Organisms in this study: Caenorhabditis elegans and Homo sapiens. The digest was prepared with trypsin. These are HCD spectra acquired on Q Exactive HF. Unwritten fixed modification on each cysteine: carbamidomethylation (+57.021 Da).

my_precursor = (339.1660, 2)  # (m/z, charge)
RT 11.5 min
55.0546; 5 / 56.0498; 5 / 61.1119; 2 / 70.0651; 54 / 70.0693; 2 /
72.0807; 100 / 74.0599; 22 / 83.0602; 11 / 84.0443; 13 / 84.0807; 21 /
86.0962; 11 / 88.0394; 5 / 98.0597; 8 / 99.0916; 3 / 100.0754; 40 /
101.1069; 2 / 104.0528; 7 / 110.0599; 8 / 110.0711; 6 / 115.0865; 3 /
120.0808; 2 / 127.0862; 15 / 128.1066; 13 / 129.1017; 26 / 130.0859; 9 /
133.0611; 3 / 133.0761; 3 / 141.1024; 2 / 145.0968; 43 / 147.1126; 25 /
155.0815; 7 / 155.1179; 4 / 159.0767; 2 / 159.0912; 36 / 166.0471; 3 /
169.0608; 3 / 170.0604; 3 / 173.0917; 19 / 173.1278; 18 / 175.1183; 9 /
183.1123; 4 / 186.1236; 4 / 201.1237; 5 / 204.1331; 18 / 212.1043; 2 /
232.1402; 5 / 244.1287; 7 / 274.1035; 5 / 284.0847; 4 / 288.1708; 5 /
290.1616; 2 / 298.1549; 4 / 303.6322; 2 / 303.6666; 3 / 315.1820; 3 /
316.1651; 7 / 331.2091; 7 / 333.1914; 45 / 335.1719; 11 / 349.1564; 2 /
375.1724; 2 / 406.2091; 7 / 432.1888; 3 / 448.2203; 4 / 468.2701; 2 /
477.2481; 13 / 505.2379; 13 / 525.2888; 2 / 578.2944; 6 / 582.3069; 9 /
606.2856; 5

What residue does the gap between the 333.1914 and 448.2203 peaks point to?
The interval measures 115.0289 and matches aspartate (D), residue mass 115.0269.

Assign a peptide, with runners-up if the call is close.
ATGDTGR (90%)

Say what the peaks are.
y1 = 175.1183 | y2 = 232.1402 | y3 = 333.1914 | y4 = 448.2203 | y5 = 505.2379 | y6 = 606.2856 | b2 = 173.0917 | y3-H2O = 315.1820 | y3-NH3 = 316.1651 | b2-H2O = 155.0815 | b3-H2O = 212.1043 | a2 = 145.0968 | internal TGD = 274.1035 | imm. T = 74.0599 | imm. D = 88.0394

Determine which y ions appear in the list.
y1, y2, y3, y4, y5 and y6.

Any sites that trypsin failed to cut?
None present.

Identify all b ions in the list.
b2.

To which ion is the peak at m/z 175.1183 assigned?
Peak m/z 175.1183 -> y1: the last residue (R), charge 1+.